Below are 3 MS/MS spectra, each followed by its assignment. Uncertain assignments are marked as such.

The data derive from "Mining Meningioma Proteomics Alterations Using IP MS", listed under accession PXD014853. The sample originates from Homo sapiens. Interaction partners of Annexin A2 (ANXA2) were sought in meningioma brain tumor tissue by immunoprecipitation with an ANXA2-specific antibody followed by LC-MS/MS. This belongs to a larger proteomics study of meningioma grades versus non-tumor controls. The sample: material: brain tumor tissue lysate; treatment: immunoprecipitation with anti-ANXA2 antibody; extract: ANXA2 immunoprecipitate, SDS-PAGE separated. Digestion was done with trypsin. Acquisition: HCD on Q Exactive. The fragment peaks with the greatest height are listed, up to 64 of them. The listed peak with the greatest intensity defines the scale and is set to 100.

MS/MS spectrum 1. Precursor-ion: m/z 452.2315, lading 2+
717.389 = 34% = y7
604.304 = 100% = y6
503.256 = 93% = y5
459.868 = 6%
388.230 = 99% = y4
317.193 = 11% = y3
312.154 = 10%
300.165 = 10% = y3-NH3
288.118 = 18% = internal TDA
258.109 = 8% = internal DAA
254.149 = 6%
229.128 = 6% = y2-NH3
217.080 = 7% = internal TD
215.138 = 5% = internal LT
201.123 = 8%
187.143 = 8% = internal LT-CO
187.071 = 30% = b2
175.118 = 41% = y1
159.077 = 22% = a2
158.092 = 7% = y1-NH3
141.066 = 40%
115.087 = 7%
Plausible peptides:
1. ADLTDAAAR - almost certain, 99%
Chemical formula: C36H62N12O15 | Intensity explained: 87% | Backbone bonds with an ion: 6 of 8 | Neutral mass: 902.448 Da | Cleavage: one end was not made by the enzyme

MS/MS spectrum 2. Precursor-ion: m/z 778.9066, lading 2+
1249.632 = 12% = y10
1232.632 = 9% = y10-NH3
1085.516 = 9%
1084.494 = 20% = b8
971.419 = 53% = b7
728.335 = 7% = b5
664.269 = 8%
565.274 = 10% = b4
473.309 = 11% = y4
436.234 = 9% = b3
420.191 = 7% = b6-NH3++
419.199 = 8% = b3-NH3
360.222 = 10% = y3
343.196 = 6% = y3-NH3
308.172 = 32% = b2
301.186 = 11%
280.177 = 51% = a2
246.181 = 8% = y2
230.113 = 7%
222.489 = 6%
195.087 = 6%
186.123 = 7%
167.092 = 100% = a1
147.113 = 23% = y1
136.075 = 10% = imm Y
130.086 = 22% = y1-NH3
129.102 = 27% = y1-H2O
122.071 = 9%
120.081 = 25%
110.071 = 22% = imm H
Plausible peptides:
1. H(cam)LQEYQDLLNVK - about even, 50%
2. (cam)-HLQEYQDLLNVK - about even, 40%
Neutral mass: 1555.799 Da

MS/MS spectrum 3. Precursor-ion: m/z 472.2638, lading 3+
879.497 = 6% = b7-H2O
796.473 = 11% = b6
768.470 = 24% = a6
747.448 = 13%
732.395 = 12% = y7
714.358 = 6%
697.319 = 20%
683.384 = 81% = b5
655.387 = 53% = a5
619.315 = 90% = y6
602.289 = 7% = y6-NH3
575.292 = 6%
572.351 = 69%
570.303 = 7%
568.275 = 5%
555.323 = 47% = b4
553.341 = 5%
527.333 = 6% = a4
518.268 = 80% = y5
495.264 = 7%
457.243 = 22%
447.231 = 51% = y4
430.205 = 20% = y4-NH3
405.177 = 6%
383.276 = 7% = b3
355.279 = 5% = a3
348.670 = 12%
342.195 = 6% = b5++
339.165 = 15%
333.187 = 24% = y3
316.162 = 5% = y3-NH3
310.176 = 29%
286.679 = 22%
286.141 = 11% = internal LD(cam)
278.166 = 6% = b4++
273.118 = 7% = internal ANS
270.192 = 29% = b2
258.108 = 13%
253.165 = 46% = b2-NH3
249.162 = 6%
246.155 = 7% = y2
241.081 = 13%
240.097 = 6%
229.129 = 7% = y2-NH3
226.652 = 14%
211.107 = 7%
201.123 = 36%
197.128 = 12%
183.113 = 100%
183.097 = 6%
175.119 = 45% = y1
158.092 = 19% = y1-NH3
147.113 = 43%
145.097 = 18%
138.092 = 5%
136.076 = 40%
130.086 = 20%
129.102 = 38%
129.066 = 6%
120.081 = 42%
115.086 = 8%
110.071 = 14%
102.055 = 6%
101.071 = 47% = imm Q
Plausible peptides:
1. LRLD(cam)QLTANSAR - highly likely, 90%
Chemical formula: C58H103N21O20 | Intensity explained: 52% | Backbone bonds with an ion: 10 of 11 | Neutral mass: 1413.770 Da